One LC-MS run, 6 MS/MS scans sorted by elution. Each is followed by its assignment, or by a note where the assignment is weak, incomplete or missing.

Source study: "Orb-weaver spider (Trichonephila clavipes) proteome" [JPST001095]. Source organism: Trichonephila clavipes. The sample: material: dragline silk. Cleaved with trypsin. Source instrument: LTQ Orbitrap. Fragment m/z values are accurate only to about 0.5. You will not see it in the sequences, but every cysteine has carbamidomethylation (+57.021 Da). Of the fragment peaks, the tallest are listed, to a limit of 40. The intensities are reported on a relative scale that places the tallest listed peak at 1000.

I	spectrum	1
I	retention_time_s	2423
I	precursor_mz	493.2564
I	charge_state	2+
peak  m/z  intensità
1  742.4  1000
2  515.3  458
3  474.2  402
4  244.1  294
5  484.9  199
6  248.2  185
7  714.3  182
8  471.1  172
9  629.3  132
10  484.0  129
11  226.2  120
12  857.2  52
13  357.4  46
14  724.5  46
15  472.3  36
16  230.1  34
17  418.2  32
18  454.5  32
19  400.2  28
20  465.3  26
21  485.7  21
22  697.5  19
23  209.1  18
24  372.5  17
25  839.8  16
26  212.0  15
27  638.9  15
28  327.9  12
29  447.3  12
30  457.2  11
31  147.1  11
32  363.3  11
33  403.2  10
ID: RNEN[Deamidated]NIPK
Certainty: 90%
Other contenders: RNENN[Deamidated]IPK, probability 5%
Intensity explained: 71%; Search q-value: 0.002; Protein: Uncharacterized protein (TNCV_844411, A0A8X7BLG6); Species: Trichonephila clavipes; Precursor neutral mass: 984.498 Da; Residues the ladder does not order: R1-E3
Fragment annotation for the leading candidate: y1+ 147.1, y2+ 244.1, y3+ 357.4, y4+ 471.1, b3+ 400.2, b4+ 515.3, b5+ 629.3, b6+ 742.4, y2-H2O+ 226.2, y4-NH3+ 454.5, b6-H2O+ 724.5, a6+ 714.3, precursor-H2O++ 484.0, y4+ isotope 472.3

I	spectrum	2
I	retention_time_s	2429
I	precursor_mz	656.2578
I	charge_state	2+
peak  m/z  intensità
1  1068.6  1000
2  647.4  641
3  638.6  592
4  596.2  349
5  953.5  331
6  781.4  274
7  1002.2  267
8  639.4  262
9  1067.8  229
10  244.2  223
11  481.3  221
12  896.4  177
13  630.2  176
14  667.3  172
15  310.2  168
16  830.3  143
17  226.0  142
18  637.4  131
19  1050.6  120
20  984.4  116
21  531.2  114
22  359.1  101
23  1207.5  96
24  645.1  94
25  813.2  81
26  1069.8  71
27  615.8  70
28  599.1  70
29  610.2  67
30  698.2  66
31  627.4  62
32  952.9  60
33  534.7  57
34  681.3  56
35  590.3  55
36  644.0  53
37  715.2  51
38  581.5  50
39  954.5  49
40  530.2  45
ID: NEDGN[Deamidated]NADGNYK
Certainty: 85%
Other contenders: NEDGNN[Deamidated]ADGNYK, probability 10%
Intensity explained: 65%; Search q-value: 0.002; Protein: Uncharacterized protein (TNCV_844411, A0A8X7BLG6); Species: Trichonephila clavipes; Precursor neutral mass: 1310.501 Da; Residues the ladder does not order: N1-E2, G9-N10, Y11-K12
Fragment annotation for the leading candidate: y2+ 310.2, y4+ 481.3, y5+ 596.2, y6+ 667.3, y7+ 781.4, y8+ 896.4, y9+ 953.5, y10+ 1068.6, y10++ 534.7, b2+ 244.2, b3+ 359.1, b5+ 531.2, b10+ 1002.2, y11-H2O++ 590.3, b2-H2O+ 226.0, b7-H2O+ 698.2, b10-H2O+ 984.4, precursor-H2O++ 647.4, y9+ isotope 954.5, y10+ isotope 1069.8

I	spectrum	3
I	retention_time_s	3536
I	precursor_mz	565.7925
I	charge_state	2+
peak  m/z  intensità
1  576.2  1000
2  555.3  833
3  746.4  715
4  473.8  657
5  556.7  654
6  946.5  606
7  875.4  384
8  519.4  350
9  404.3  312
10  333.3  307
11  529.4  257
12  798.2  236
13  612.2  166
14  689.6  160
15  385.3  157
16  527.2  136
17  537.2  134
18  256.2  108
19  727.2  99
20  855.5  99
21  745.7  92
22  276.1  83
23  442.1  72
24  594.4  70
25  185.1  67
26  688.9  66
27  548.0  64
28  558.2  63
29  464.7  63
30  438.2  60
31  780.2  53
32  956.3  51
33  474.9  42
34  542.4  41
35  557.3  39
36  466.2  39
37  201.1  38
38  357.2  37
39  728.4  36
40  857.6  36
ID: AIAEGLGN[Deamidated]AGTR
Certainty: 99%
Intensity explained: 89%; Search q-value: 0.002; Protein: Major ampullate spidroin 3B variant 3 (MaSp3B3, A0A8X6WIM3); Species: Trichonephila clavipes; Precursor neutral mass: 1129.570 Da; Residues the ladder does not order: A1-I2
Fragment annotation: y2+ 276.1, y3+ 333.3, y4+ 404.3, y5+ 519.4, y6+ 576.2, y7+ 689.6, y8+ 746.4, y9+ 875.4, y9++ 438.2, y10+ 946.5, y10++ 473.8, b2+ 185.1, b3+ 256.2, b4+ 385.3, b5+ 442.1, b6+ 555.3, b7+ 612.2, b8+ 727.2, b9+ 798.2, b10+ 855.5, b11+ 956.3, y6-H2O+ 558.2, b6-H2O+ 537.2, b7-H2O+ 594.4, b9-H2O+ 780.2, a4+ 357.2, precursor-H2O++ 556.7

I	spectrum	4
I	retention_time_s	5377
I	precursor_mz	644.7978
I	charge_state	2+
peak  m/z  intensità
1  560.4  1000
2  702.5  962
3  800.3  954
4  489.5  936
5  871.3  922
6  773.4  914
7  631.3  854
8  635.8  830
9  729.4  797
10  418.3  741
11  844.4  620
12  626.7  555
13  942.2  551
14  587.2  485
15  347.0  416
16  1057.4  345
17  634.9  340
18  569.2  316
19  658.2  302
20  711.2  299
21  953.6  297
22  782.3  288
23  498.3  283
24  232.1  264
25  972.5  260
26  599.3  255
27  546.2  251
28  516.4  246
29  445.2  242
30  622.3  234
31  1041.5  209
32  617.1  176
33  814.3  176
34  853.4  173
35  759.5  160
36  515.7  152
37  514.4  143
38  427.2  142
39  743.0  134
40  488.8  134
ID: not identified
Precursor neutral mass: 1287.581 Da

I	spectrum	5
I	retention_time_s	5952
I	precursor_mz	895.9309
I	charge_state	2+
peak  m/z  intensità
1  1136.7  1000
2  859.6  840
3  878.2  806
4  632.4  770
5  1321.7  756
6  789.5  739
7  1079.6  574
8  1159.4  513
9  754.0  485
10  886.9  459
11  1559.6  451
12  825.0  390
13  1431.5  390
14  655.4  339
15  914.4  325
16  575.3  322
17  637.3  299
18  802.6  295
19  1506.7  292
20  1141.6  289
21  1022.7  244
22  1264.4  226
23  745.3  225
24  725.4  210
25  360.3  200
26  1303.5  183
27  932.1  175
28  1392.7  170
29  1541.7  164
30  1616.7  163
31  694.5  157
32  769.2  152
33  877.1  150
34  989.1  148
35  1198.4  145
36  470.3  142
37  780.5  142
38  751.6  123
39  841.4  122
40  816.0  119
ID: AAAAGGAGQGGYGGLGSQGAGR
Certainty: 99%
Intensity explained: 90%; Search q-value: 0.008; Precursor neutral mass: 1789.847 Da; Cleavage: one end was not made by the enzyme; Residues the ladder does not order: G19-A20
Fragment annotation: y4+ 360.3, y6+ 575.3, y7+ 632.4, y8+ 745.3, y9+ 802.6, y10+ 859.6, y11+ 1022.7, y12+ 1079.6, y13+ 1136.7, y14+ 1264.4, y15+ 1321.7, y16+ 1392.7, y17++ 725.4, y18+ 1506.7, y18++ 754.0, y19++ 789.5, y20++ 825.0, b7+ 470.3, b9+ 655.4, b11+ 769.2, b15+ 1159.4, b17+ 1303.5, b18+ 1431.5, b20+ 1559.6, b21+ 1616.7, y10-H2O+ 841.4, y19-H2O++ 780.5, y20-H2O++ 816.0, b9-H2O+ 637.3, b10-H2O+ 694.5, b12-H2O+ 914.4, b15-H2O+ 1141.6, b16-H2O+ 1198.4, b20-H2O+ 1541.7, precursor-H2O++ 886.9

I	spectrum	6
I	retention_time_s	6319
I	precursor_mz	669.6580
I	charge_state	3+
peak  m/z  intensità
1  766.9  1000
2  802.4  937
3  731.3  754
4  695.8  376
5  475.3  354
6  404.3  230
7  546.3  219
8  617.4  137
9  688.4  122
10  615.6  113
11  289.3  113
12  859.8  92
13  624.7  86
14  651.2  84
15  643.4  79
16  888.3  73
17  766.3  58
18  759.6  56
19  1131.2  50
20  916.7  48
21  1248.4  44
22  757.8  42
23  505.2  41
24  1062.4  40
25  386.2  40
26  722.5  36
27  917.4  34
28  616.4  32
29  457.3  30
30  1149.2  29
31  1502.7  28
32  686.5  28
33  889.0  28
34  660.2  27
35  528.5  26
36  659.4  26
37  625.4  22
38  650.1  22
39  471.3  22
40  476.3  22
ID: YGGLGRGGDSSAVAAAAAADGGR
Certainty: 90%
Intensity explained: 86%; Protein: Major ampullate spidroin 3B variant 3 (MaSp3B3, A0A8X6WIM3); Species: Trichonephila clavipes; Precursor neutral mass: 2005.952 Da; Cleavage: one end was not made by the enzyme; Residues the ladder does not order: G2-A14, G21-R23
Fragment annotation: y3+ 289.3, y4+ 404.3, y5+ 475.3, y6+ 546.3, y7+ 617.4, y8+ 688.4, y9+ 759.6, y22+++ 615.6, b14++ 624.7, b16++ 695.8, b17++ 731.3, b18++ 766.9, b19++ 802.4, b20++ 859.8, y4-H2O+ 386.2, y5-H2O+ 457.3, y6-H2O+ 528.5, b7-H2O+ 643.4, b17-H2O++ 722.5, y5+ isotope 476.3